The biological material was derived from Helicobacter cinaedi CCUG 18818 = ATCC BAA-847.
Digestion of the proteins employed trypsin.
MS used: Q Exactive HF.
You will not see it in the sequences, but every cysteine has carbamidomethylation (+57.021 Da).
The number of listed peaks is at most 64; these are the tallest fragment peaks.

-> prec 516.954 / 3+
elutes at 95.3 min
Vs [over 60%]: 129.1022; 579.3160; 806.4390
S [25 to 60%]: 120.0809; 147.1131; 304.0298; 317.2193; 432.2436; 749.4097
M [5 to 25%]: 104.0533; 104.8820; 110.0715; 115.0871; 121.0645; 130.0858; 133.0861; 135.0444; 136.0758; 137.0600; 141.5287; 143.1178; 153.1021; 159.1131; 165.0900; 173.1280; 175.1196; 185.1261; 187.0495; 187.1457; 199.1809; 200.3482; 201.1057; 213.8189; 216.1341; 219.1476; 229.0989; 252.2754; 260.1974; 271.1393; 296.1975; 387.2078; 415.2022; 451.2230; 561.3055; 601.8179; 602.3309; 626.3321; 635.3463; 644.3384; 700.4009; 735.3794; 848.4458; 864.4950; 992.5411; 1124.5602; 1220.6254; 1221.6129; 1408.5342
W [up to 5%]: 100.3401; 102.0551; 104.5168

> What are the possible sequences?
ISKPMSVGGLFDGLK
Estimated confidence: very high

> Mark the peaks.
y1: 147.1131
y2: 260.1974
y3: 317.2193
y3 2+: 159.1131
y4: 432.2436
y5: 579.3160
y7: 749.4097
y8: 806.4390
y10: 992.5411
y12: 1220.6254
b6: 644.3384
y1-H2O: 129.1022
y1-NH3: 130.0858
y5-H2O: 561.3055
y12-H2O 2+: 601.8179
b6-H2O: 626.3321
a2: 173.1280
int PM-CO: 201.1057
int SK: 216.1341
int PM: 229.0989
int PMSV: 415.2022
imm. M: 104.0533
imm. F: 120.0809

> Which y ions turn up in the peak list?
y1, y2, y3, y4, y5, y7, y8, y10 and y12.

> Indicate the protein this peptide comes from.
Cell division protein FtsA (ftsA, A0ABN0B8A8), residues 353 to 367.

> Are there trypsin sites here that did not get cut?
There are none.